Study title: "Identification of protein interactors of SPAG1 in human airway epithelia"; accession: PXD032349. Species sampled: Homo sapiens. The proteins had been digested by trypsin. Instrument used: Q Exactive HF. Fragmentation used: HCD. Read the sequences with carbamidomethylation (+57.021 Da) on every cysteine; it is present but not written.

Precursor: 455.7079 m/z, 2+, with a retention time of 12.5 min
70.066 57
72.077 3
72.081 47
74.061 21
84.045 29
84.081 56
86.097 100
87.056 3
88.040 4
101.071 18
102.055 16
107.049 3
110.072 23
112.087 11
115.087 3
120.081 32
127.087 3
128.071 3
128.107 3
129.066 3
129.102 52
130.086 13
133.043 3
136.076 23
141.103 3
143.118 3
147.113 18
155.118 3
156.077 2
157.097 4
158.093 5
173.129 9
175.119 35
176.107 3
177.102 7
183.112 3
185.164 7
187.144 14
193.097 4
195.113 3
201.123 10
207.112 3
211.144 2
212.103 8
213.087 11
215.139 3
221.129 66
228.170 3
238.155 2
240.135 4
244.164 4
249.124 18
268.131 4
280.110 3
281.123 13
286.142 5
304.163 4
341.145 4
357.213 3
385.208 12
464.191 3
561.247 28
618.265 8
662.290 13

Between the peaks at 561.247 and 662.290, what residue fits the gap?
The observed gap, 101.043, agrees with the residue mass of threonine (T), 101.048.

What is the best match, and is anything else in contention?
TFTPCER - confident

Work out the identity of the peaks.
imm. P = 70.07, a1 = 74.06, imm. E-H2O = 84.05, imm. E = 102.06, imm. R-NH3 = 112.09, imm. F = 120.08, imm. C(cam) = 133.04, y1-NH3 = 158.09, y1 = 175.12, a2 = 221.13, b2 = 249.12, y4^2 = 281.12, y2 = 304.16, y3 = 464.19, y4 = 561.25, y5 = 662.29

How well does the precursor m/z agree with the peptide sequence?
The mass error is -0.2 ppm, as the calculated m/z is 455.7080.

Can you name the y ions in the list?
y1, y2, y3, y4 and y5.

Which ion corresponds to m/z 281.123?
m/z 281.123 is assigned as y4^2, that is, the last 4 residues (PCER), charge 2+.

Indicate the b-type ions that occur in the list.
b2.